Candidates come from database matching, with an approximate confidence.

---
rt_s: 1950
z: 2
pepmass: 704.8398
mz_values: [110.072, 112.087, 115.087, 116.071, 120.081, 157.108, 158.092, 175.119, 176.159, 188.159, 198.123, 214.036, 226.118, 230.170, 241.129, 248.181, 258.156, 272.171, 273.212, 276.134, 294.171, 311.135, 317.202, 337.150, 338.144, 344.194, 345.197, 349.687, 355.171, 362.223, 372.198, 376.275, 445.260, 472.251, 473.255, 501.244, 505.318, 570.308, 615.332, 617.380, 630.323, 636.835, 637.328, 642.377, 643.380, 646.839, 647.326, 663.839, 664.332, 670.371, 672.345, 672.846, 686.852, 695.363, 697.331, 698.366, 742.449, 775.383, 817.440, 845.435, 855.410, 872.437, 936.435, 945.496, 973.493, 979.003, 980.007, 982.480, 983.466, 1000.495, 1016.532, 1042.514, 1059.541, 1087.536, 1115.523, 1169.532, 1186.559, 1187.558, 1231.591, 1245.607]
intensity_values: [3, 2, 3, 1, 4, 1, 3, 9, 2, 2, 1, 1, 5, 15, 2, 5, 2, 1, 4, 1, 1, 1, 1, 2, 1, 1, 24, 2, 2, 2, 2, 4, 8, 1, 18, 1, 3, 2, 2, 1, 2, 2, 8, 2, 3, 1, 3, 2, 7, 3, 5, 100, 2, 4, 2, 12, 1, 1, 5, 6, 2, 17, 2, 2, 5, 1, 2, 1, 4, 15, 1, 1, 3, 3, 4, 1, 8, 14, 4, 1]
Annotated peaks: y1+ +R (175.119), y7+ (936.435), b1+ +[TMT6plex]-D (345.197), b2+ +Q (473.255), b3+ +P (570.308), b4+ +Q (698.366), b5+ +F (845.435), b6+ +Q (973.493), b7+ +N (1087.536), y1-H2O+ (157.108), y1-NH3+ (158.092), y2-CH4SO+ (258.156), y3-CH4SO+ (372.198), y5-CH4SO+ (647.326), y6-CH4SO+ (775.383), y7-CH4SO+ (872.437), y8-CH4SO+ (1000.495), a1+ (317.202), a2+ (445.260), a4+ (670.371), a5+ (817.440), a6+ (945.496), a7+ (1059.541), precursor-CH4SO++ (672.846), int QPQF (501.244), imm R-NH3 (112.087), imm F (120.081), intact tag (230.170)
Best hit: [TMT6plex]-DQPQFQNM[Oxidation]R
Estimated confidence: confident
Mods: a TMT 6/10/11-plex tag on the N-terminus and oxidation on M8
Chemical formula: C56[13C]4H94N17[15N]O19S
Precursor error: -8.3 ppm
Share of listed intensity explained: 66%
Cleavages seen: 8 of 8
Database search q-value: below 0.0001
From protein: UV excision repair protein RAD23 (RAD23A, F6RYA7)
Position in protein: 243-251
Protein's organism: Equus caballus
Neutral mass: 1407.665 Da
Stretches of unproven order: none

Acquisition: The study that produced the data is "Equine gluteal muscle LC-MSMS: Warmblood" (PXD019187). The biological source of the sample is Equus caballus. Conditions of this sample: strain: Warmblood; material: gluteus medius muscle; mixed groups: myofibrillar myopathy and control horses in one TMT10 set; extract: RIPA buffer protein extract, tryptic peptides. The digest was prepared with trypsin. The spectra were recorded on Q Exactive HF.